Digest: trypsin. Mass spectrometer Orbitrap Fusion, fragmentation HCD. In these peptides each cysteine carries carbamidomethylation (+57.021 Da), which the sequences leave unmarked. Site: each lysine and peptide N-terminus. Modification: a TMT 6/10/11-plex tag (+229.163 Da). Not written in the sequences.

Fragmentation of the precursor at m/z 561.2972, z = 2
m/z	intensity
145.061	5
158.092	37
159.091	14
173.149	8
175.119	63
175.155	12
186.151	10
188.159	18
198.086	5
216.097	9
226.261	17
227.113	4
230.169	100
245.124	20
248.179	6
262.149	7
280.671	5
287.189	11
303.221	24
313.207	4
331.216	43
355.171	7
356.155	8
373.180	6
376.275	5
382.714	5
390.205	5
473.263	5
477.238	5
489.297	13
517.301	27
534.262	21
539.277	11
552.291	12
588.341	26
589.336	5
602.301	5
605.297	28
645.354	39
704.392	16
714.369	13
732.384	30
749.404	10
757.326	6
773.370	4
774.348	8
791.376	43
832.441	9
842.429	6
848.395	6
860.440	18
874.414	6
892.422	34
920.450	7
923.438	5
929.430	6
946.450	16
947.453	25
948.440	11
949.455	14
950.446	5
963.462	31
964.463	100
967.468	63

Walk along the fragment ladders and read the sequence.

With m/z 561.2972 and charge 2+, the precursor has a neutral mass of 1120.580 Da.

Starting from water plus a proton (19.018), the y series reads from the C-terminus:
y1 175.119: +156.101 = R
y2 262.149: +87.030 = S
y3 390.205: +128.056 = Q
y4 477.238: +87.033 = S
y5 534.262: +57.024 = G
y6 605.297: +71.035 = A
y7 791.376: +186.079 = W
Gap between the last y ion and the whole peptide (MH+): 330.21 = T with the terminal +229.16

Reading from the N-terminal end, the b series starts at a proton (1.007):
b1 331.216: +330.209 = T with the terminal +229.16
b2 517.301: +186.085 = W
b3 588.341: +71.040 = A
b4 645.354: +57.013 = G
b5 732.384: +87.030 = S
b6 860.440: +128.056 = Q
How far from the last b ion to MH+ minus water? 243.14 = possibly R + S (order not shown)

The peptide TWAGSQSR is the match, with a theoretical mass of 1120.583 Da.

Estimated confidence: firm, 99%
Fragment annotation:
230.169 → intact tag
175.119 → y1
791.376 → y7
331.216 → b1
645.354 → b4
158.092 → y1-NH3
732.384 → b5
605.297 → y6
517.301 → b2
588.341 → b3
303.221 → a1
534.262 → y5
245.124 → y2-NH3
860.440 → b6
704.392 → a5
159.091 → immonium W
489.297 → a2
714.369 → b5-H2O
552.291 → parent-H2O 2+
216.097 → int SQ
774.348 → y7-NH3
262.149 → y2
373.180 → y3-NH3
842.429 → b6-H2O
198.086 → int SQ-H2O
145.061 → int GS
390.205 → y3
477.238 → y4
773.370 → y7-H2O